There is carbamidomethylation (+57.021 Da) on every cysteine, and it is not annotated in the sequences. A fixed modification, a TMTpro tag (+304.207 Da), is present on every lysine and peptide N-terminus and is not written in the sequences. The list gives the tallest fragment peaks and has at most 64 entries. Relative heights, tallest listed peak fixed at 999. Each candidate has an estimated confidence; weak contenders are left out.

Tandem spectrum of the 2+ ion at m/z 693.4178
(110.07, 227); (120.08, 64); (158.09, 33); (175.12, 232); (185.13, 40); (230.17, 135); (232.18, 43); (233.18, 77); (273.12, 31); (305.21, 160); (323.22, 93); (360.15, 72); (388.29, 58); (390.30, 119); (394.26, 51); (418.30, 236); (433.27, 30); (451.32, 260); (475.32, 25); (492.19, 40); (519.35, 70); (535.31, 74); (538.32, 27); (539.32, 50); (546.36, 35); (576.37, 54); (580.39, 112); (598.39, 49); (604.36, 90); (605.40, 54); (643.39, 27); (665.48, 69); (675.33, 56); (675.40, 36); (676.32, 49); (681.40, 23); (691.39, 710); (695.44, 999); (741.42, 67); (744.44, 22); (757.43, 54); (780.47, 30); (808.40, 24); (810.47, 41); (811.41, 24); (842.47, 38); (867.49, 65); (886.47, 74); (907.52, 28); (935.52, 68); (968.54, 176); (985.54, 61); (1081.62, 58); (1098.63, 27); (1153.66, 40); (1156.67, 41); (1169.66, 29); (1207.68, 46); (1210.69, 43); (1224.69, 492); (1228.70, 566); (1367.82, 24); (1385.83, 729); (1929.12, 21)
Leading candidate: ITGDPFK
How sure: almost certain
Mods: only the fixed ones
Error: -0.1 ppm
Share of listed intensity explained: 51%
Cleavages seen: 6 of 6
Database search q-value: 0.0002
Neutral mass: 1384.821 Da
Identified fragments: 451.32 (y_1), 598.39 (y_2), 695.44 (y_3), 810.47 (y_4), 867.49 (y_5), 968.54 (y_6), 418.30 (b_1), 519.35 (b_2), 576.37 (b_3), 691.39 (b_4), 935.52 (b_6), 390.30 (a_1), 907.52 (a_6), 1385.83 (prec), 120.08 (immonium F), 305.21 (intact tag)

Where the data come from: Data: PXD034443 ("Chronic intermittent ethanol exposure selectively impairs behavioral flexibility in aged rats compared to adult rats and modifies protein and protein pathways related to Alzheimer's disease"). Organism of origin: Rattus norvegicus. Experimental condition: material: hippocampus; time: aged (70 weeks old at start); tmt mix: ethanol gavage and water gavage rats; fraction: 10. Proteolysis: trypsin. The spectra were recorded on Q Exactive HF.